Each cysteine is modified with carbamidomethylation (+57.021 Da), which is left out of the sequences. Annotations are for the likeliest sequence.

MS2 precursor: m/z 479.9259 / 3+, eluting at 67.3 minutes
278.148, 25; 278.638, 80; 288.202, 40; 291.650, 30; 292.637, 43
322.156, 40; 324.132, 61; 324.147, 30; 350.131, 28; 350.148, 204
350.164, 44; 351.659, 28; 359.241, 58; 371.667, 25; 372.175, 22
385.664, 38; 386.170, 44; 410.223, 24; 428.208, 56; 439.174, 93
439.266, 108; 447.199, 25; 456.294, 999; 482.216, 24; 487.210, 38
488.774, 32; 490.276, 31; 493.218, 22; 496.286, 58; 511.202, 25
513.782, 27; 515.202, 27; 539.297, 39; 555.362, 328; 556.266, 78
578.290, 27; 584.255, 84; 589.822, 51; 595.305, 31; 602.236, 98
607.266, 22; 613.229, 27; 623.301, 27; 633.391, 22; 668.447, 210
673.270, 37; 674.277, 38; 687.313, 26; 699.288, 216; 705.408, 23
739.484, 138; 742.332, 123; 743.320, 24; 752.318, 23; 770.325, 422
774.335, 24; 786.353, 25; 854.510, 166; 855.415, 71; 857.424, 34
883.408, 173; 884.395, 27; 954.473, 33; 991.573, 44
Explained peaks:
y2 +IR: 288.202
y3 +A: 359.241
y4 +P: 456.294
y5 +V: 555.362
y6 +I: 668.447
y7 +A: 739.484
y8 +D: 854.510
y9 +H: 991.573
y9(2+): 496.286
b3 +PYW: 447.199
b4 +H: 584.255
b4(2+): 292.637
b5 +D: 699.288
b5(2+): 350.148
b6 +A: 770.325
b6(2+): 385.664
b7 +I: 883.408
y4-NH3: 439.266
b6-H2O: 752.318
a4: 556.266
a6: 742.332
a7: 855.415
int(HDA): 324.132
int(WH): 324.147
int(WHD): 439.174
int(YWH): 487.210
int(YWHD): 602.236
Rank 1: PYWHDAIVPAIR
Match probability: 0.99
PTMs: none; Molecular formula: C69H100N18O16; Calculated monoisotopic mass: 1436.7565 Da; Mass error: -0.4 ppm; Backbone bonds with an ion: 8 of 11; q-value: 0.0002; Measured neutral mass: 1436.756 Da

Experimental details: The sample derives from Adineta vaga. Sample details: material: whole animal soluble protein extract. The digesting enzyme was trypsin. Measured on timsTOF Pro.